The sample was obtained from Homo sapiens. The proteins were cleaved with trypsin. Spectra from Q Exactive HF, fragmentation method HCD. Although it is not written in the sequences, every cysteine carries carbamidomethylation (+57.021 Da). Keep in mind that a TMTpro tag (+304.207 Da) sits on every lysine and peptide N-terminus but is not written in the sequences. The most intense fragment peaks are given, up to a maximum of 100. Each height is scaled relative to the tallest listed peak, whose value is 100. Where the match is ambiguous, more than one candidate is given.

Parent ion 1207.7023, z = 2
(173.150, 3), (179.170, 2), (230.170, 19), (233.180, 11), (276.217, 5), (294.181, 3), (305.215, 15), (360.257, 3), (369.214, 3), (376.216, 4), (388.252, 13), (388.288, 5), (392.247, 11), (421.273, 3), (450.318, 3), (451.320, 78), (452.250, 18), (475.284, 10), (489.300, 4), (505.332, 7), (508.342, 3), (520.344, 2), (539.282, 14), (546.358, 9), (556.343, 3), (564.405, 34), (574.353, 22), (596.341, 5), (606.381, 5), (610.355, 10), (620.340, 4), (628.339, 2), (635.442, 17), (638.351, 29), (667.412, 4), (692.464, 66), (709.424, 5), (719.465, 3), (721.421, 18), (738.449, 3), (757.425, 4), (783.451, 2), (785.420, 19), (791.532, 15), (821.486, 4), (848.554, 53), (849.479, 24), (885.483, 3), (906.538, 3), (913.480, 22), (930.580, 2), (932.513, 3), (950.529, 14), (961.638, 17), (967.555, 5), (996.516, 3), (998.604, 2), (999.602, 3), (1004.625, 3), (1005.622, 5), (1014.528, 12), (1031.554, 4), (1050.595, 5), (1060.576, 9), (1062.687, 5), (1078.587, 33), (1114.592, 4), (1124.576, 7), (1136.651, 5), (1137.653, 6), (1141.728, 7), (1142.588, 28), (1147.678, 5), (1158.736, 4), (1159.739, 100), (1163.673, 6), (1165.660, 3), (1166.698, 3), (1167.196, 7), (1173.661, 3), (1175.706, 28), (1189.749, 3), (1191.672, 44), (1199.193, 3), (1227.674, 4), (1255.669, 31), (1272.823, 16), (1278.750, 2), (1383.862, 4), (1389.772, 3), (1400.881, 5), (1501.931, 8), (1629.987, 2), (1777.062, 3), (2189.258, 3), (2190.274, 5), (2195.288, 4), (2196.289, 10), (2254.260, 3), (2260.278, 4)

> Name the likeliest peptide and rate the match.
M(ox)SVFQTQLPTLGVGALK (99%)

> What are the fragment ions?
305.215 cleaved tag | 369.214 int(PTLG) | 451.320 y1 | 452.250 b1 | 475.284 b2-CH4SO | 539.282 b2 | 564.405 y2 | 574.353 b3-CH4SO | 610.355 a3 | 620.340 b3-H2O | 635.442 y3 | 638.351 b3 | 692.464 y4 | 721.421 b4-CH4SO | 757.425 a4 | 785.420 b4 | 791.532 y5 | 848.554 y6 | 849.479 b5-CH4SO | 885.483 a5 | 913.480 b5 | 950.529 b6-CH4SO | 961.638 y7 | 996.516 b6-H2O | 1014.528 b6 | 1062.687 y8 | 1078.587 b7-CH4SO | 1114.592 a7 | 1124.576 b7-H2O | 1141.728 y9-H2O | 1142.588 b7 | 1159.739 y9 | 1175.706 parent-CH4SO^2 | 1191.672 b8-CH4SO | 1199.193 parent-NH3^2 | 1227.674 a8 | 1255.669 b8 | 1272.823 y10 | 1383.862 y11-NH3 | 1389.772 b10-CH4SO | 1400.881 y11 | 1501.931 y12 | 1629.987 y13 | 1777.062 y14

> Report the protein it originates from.
Protein transport protein Sec24A (SEC24A, O95486), residues 634 to 650.